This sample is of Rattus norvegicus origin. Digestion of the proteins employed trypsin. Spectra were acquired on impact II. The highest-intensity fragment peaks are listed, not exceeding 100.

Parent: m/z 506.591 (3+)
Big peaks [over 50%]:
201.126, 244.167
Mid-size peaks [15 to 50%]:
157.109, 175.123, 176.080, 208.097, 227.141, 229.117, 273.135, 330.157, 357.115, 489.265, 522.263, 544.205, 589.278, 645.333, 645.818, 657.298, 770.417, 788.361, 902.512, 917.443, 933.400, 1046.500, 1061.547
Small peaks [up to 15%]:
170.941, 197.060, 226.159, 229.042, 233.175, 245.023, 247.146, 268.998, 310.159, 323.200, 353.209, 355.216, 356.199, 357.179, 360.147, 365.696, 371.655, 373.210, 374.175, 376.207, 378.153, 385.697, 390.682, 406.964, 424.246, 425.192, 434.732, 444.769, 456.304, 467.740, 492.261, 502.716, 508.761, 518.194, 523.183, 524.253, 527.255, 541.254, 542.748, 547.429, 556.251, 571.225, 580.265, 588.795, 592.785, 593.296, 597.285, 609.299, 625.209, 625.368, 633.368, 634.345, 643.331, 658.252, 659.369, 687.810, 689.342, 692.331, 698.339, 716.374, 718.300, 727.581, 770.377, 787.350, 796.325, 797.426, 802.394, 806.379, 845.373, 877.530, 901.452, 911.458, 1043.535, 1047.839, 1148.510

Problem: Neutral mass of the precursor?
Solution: 1516.751 Da, i.e. (m/z − 1.00728) × 3.

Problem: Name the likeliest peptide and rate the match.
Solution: DILDQYHIFEPK (confidence 99%)

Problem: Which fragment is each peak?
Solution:
244.167: y2
373.210: y3
633.368: y5
770.417: y6
1061.547: y8
588.795: y9^2
645.333: y10^2
229.117: b2
227.141: y2-NH3
1043.535: y8-H2O
522.263: y8-H2O^2
580.265: y9-NH3^2
201.126: a2
357.179: LDQ internal
374.175: FEP internal